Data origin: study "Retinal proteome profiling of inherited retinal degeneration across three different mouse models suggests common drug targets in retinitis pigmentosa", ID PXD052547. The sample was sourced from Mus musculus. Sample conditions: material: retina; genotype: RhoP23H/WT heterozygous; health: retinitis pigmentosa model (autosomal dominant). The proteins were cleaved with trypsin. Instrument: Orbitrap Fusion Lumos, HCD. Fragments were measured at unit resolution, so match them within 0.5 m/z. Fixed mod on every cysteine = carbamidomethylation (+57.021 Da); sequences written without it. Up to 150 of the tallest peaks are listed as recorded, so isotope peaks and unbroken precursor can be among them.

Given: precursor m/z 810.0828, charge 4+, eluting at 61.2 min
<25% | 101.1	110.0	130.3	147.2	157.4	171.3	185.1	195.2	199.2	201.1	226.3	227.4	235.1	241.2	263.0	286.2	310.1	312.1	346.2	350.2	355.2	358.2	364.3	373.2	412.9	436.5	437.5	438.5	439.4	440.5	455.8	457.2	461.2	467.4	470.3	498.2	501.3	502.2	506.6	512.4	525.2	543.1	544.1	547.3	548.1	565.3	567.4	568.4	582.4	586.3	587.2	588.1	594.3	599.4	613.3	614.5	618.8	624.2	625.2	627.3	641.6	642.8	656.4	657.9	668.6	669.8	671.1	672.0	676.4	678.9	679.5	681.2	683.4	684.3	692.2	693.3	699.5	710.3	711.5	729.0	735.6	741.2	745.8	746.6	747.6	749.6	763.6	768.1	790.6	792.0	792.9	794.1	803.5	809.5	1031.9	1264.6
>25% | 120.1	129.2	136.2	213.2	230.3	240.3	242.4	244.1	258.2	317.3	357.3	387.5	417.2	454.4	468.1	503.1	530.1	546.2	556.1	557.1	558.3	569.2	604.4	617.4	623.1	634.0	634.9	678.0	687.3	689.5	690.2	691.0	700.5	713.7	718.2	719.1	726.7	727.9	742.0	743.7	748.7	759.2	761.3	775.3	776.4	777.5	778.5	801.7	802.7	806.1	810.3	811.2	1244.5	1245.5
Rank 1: (pyro)-QEFDTM(ox)EDHAGDYTLLQDQEGDMDHGLK
Confidence: probable, 90%
Other candidates: none
Modified residues: cyclisation to pyroglutamate on the N-terminus and oxidation on M6
Molecular formula: C135H197N35O54S2
Calculated mass: 3236.3187 Da
Error: -5.1 ppm
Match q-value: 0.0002
Organism: Mus musculus
Peak labels: immonium H 110.0 | immonium F 120.1 | y1-H2O+ 129.2 | immonium Y 136.2 | y1+ 147.2 | a2+ 213.2 | y3+ 317.3 | y4+ 454.4 | y5+ 569.2 | b5+ 604.4 | y11++ 623.1 | y6+ 700.5 | y13++ 743.7 | y20+++ 748.7 | y22++ or y11+ 1244.5